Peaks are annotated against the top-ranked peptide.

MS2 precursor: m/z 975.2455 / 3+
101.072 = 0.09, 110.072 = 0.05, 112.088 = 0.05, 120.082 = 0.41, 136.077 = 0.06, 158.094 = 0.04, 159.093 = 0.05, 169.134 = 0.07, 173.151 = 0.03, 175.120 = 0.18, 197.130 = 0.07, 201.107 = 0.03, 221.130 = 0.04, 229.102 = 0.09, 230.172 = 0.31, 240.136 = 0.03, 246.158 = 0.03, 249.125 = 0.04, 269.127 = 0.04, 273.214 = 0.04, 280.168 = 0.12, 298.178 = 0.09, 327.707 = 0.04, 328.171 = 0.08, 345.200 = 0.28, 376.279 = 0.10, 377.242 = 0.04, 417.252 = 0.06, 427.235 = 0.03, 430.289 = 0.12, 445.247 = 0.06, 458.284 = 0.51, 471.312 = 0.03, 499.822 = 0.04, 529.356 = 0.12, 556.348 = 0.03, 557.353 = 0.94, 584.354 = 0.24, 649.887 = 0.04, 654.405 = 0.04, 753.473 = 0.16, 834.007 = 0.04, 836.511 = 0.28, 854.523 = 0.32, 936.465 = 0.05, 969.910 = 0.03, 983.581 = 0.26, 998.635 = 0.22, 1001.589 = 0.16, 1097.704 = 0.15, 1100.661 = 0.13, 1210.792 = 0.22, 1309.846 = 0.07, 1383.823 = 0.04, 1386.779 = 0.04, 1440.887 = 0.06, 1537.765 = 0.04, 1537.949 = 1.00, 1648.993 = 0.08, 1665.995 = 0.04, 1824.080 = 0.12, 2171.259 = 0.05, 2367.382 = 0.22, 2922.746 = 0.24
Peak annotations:
- 175.12: y_1 +R
- 246.16: y_2 +A
- 584.35: y_6
- 471.31: y_7^2+ +K[TMT6plex]
- 998.64: y_8 +G
- 499.82: y_8^2+
- 1097.70: y_9 +V
- 1210.79: y_10 +L
- 1309.85: y_11 +V
- 1440.89: y_12 +M
- 1537.95: y_13 +P
- 1666.00: y_14 +Q
- 1824.08: y_16 +GT
- 2171.26: y_19 +TFV
- 2367.38: y_21 +PV
- 345.20: b_1 +[TMT6plex]-D
- 458.28: b_2 +L
- 557.35: b_3 +V
- 654.41: b_4 +P
- 753.47: b_5 +V
- 854.52: b_6 +T
- 1001.59: b_7 +F
- 1100.66: b_8 +V
- 1386.78: b_11 +GTQ
- 158.09: y_1-17
- 1648.99: y_14-17
- 836.51: b_6-18
- 983.58: b_7-18
- 430.29: a_2
- 529.36: a_3
- 169.13: int(VP-28)
- 197.13: int(VP)
- 201.11: int(PM-28)
- 221.13: int(TF-28)
- 229.10: int(PM)
- 249.13: int(TF)
- 280.17: int(PVT-18)
- 298.18: int(PVT)
- 328.17: int(PMV)
- 445.25: int(PVTF)
- 101.07: immonium Q
- 112.09: immonium R-17
- 120.08: immonium F
- 230.17: whole tag
Sequences that fit:
* [TMT6plex]-DLVPVTFVGTQPMVLVGK[TMT6plex]PGLAAR	very high, 99%
Intensity explained: 88%; Backbone bonds with an ion: 19 of 23; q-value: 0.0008; Source protein: Probable extra-cytoplasmic solute receptor (H16_A0091, Q0KFH8); Taxon: Cupriavidus necator

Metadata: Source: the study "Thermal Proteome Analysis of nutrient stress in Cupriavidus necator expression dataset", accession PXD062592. Sample: Cupriavidus necator H16. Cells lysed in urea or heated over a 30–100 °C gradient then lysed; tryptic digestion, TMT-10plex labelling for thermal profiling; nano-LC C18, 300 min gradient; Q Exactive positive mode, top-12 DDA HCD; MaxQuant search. Conditions of this sample: strain: H16; material: cells. Digestion was done with trypsin. MS used: Q Exactive. Charge deconvolution was applied to those fragments whose charge was readable.